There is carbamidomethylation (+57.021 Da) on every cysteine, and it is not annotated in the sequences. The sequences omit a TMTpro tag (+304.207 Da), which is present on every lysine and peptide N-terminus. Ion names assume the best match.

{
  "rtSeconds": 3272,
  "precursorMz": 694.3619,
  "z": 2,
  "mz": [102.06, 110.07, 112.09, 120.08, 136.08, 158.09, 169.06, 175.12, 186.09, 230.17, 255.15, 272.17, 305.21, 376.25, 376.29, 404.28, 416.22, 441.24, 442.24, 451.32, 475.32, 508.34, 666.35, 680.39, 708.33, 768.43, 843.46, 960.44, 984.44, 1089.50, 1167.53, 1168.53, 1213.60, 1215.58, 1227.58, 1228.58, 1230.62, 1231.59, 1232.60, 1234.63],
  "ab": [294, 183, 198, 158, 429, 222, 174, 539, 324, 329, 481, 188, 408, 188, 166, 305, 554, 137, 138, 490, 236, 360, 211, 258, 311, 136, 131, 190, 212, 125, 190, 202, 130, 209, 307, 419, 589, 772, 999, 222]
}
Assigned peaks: 175.12 (y1 +R); 272.17 (y2 +P); 416.22 (y4 +GS); 708.33 (y6 +YE); 984.44 (y8 +FE); 404.28 (b1 +V); 680.39 (b3 +FE); 843.46 (b4 +Y); 1213.60 (b8); 158.09 (y1-NH3); 255.15 (y2-NH3); 376.29 (a1); 102.06 (imm(E)); 112.09 (imm(R-NH3)); 120.08 (imm(F)); 136.08 (imm(Y)); 305.21 (tag ion)
Shortlist:
#1 VFEYEGSPR (99%)
Modifications: only the fixed ones
Molecular formula: C57[13C]7H95N13[15N]2O19
Monoisotopic mass: 1386.7104 Da
Precursor mass error: -0.8 ppm
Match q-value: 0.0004
Order taken from the database: F2-E3, G6-S7

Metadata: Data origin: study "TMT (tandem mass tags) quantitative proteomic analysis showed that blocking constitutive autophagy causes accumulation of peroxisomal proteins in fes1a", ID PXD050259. Species: Arabidopsis thaliana. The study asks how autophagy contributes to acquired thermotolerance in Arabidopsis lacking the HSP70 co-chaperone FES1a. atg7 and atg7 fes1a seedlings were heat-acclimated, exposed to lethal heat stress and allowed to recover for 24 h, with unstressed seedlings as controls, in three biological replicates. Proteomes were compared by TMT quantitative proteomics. Recorded for this sample: material: seedlings; medium: MS solid medium. Proteins were proteolysed with trypsin. Mass spectrometer: Q Exactive HF. Fragmentation method: HCD.